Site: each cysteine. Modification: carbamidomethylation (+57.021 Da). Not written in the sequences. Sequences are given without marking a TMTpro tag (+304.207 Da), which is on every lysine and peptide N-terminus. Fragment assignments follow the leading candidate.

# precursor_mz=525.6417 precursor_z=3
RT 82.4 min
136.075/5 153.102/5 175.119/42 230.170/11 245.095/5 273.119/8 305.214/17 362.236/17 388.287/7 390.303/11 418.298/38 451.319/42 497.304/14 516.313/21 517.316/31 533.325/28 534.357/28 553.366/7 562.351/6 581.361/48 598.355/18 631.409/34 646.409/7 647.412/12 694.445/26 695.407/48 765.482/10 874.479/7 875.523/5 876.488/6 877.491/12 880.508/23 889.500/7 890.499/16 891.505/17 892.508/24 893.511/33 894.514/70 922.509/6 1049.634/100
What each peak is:
ion	m/z
y1 +K	451.319
y2 +M(ox)	598.355
y3 +P	695.407
b1 +L	418.298
b2 +Y	581.361
b3 +L	694.445
b4 +A	765.482
b5 +D	880.508
y2-CH4SO	534.357
y3-CH4SO	631.409
a1	390.303
a2	553.366
immonium Y	136.075
whole tag	305.214
Best match: LYLADPM(ox)K 0.99
Calculated mass: 1573.9035 Da
Precursor error: -0.1 ppm
Explained intensity: 41%
Cleavages seen: 7 of 7
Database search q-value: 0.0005
Source protein: Signal recognition particle 9 kDa protein (Srp9, P49962)
Protein positions: 17-24
Measured neutral mass: 1573.903 Da
Residues whose order the peaks leave open: none

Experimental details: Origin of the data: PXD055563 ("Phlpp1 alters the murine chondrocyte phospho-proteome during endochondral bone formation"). Sample origin: Mus musculus. Experimental condition: material: chondrocytes; extract: total protein (unenriched); fraction: 03. Digestion: trypsin. Instrument used: Orbitrap Fusion Lumos.